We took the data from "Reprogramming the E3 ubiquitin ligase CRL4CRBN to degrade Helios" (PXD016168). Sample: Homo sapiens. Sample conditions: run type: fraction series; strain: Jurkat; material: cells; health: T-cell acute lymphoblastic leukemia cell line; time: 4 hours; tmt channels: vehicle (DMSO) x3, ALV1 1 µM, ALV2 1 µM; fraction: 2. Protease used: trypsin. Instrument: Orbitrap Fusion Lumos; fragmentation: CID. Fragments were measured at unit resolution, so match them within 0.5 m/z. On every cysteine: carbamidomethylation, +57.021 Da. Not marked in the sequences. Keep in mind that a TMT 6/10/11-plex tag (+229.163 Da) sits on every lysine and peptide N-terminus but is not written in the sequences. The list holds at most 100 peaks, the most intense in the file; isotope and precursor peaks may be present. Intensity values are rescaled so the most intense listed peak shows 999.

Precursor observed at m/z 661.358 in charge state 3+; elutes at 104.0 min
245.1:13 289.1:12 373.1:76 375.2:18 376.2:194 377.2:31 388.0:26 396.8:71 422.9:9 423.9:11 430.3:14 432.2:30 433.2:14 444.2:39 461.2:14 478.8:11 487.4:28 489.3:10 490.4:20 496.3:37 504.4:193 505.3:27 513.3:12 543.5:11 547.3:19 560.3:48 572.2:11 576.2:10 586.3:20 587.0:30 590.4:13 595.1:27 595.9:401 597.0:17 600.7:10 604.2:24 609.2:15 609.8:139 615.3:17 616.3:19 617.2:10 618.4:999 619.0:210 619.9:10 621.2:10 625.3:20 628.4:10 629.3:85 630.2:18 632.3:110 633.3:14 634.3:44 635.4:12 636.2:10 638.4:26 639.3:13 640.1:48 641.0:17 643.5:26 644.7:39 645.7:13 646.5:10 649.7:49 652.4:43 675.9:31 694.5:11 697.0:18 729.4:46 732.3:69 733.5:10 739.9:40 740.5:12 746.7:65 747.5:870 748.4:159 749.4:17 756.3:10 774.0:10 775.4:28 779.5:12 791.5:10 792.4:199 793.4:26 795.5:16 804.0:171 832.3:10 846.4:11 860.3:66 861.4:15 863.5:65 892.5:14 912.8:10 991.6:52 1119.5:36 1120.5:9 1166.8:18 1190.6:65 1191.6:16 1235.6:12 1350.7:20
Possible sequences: {"IFGSIPM[Oxidation]QACQQK": "99%"}
Theoretical neutral mass: 1981.0531 Da
From protein: Zinc finger CCHC domain-containing protein 8 (ZCCHC8, Q6NZY4)
Assignments: 376.2 (y1), 504.4 (y2), 632.3 (y3), 792.4 (y4), 396.8 (y4 2+), 863.5 (y5), 432.2 (y5 2+), 618.4 (y8 2+), 634.3 (b4), 747.5 (b5), 1119.5 (b8), 560.3 (b8 2+), 1190.6 (b9), 595.9 (b9 2+), 1350.7 (b10), 675.9 (b10 2+), 739.9 (b11 2+), 804.0 (b12 2+), 775.4 (y4-NH3), 729.4 (b5-H2O), 377.2 (y1 13C), 505.3 (y2 13C), 633.3 (y3 13C), 635.4 (b4 13C), 748.4 (b5 13C), 793.4 (y4 13C), 1120.5 (b8 13C), 1191.6 (b9 13C)